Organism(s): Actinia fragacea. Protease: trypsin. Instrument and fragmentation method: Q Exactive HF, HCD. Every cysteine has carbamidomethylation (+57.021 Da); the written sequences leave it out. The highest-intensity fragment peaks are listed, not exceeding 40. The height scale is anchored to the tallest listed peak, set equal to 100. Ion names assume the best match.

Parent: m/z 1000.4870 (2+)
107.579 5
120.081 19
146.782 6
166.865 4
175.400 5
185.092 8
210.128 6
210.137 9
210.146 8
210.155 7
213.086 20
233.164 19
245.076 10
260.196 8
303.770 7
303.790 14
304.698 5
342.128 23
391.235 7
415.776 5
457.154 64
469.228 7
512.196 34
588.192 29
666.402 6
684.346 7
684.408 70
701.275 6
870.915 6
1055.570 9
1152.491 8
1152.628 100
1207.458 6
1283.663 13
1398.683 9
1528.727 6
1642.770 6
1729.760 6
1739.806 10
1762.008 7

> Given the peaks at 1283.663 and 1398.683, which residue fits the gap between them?
The peaks are 115.020 apart, matching aspartate (D) with residue mass 115.027.

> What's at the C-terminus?
That is lysine (K).

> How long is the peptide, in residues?
17 residues long.

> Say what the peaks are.
120.081 Imm-F | 185.092 internal PD-CO | 213.086 internal PD | 233.164 a2 | 245.076 internal DE | 260.196 y2 | 342.128 internal PDE | 391.235 y3 | 457.154 internal PDED | 469.228 internal PLEE | 588.192 internal PDEDM | 684.408 y6 | 1055.570 y9 | 1152.628 y10 | 1283.663 y11 | 1398.683 y12 | 1642.770 y14 | 1739.806 y15

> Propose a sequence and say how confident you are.
LFPDEDMPLEEPPVMIK (confident, 99%)

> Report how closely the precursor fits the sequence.
Taking 1000.4914 as the calculated m/z, the error equals -4.4 ppm.